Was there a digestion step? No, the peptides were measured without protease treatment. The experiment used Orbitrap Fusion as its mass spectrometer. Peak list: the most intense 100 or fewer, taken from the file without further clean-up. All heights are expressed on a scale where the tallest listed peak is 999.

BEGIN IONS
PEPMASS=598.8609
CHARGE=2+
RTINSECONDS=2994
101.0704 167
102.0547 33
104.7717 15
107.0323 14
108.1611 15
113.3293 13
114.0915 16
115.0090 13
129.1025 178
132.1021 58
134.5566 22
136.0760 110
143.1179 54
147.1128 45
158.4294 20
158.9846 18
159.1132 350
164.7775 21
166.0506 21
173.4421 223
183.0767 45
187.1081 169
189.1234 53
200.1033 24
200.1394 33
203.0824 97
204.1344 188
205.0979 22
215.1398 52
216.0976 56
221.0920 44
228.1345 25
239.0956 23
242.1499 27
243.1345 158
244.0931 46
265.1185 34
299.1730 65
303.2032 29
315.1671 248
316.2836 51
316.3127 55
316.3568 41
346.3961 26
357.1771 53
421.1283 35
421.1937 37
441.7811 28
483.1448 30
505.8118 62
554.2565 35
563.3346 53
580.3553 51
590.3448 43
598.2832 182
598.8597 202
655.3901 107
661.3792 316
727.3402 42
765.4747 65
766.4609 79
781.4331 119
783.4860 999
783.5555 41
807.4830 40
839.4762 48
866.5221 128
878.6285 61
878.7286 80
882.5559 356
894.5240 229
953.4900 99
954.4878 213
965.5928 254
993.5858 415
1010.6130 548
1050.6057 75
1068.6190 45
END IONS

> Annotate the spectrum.
y1 +K (147.11), y2 +G (204.13), y3 +V (303.20), y7 (783.49), y8 +V (882.56), y8++ (441.78), y9 +Q (1010.61), y9++ (505.81), b2 +SV (187.11), b3 +Q (315.17), b7 (781.43), b8 +L (894.52), b9 +V (993.59), b10 +G (1050.61), y1-H2O (129.10), y7-NH3 (766.46), a2 (159.11), a8 (866.52), a9 (965.59), p-NH3++ (590.34), p++ (598.86), int(VQ-CO) (200.14), int(VQ) (228.13), int(PRNLV) (580.36), imm Q (101.07)

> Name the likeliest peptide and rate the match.
#1 SVQVPRNLVGK (prob. 99%)

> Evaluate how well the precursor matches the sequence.
Computed m/z 598.8591, giving +3.0 ppm error.